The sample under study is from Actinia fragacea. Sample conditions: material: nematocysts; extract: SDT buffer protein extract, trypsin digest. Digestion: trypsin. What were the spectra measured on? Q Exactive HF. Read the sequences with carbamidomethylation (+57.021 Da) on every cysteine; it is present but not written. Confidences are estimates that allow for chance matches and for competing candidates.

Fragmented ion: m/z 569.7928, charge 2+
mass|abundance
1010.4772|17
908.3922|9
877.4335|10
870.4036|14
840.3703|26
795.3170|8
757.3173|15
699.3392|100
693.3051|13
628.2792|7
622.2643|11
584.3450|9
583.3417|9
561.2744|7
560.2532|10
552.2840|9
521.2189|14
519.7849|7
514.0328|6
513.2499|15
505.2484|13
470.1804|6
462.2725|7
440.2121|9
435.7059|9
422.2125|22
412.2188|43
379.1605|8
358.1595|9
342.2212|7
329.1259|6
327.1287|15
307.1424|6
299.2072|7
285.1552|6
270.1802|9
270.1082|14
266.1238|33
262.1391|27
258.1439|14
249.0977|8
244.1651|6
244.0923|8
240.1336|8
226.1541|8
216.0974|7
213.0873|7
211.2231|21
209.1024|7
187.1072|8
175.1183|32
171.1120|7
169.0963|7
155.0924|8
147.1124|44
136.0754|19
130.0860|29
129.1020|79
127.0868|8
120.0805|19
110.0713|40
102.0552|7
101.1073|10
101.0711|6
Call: KGIFATGSDDK
How sure: 99%
Lower-ranked matches: none
Chemical formula: C49H79N13O18
Monoisotopic mass: 1137.5666 Da
Mass error: +3.9 ppm
Matched intensity: 32%
Bonds covered: 7 of 10
Stretches of unproven order: G2-I3, G7-D9
What each peak is:
- a(1), 101.1073
- imm F, 120.0805
- y(1)-H2O, 129.1020
- y(1)-NH3, 130.0860
- y(1), 147.1124
- b(2)-NH3, 169.0963
- y(2), 262.1391
- b(3), 299.2072
- y(5), 521.2189
- prec-NH3++, 561.2744
- y(6), 622.2643
- y(7), 693.3051
- y(8), 840.3703
- b(9), 877.4335
- y(10), 1010.4772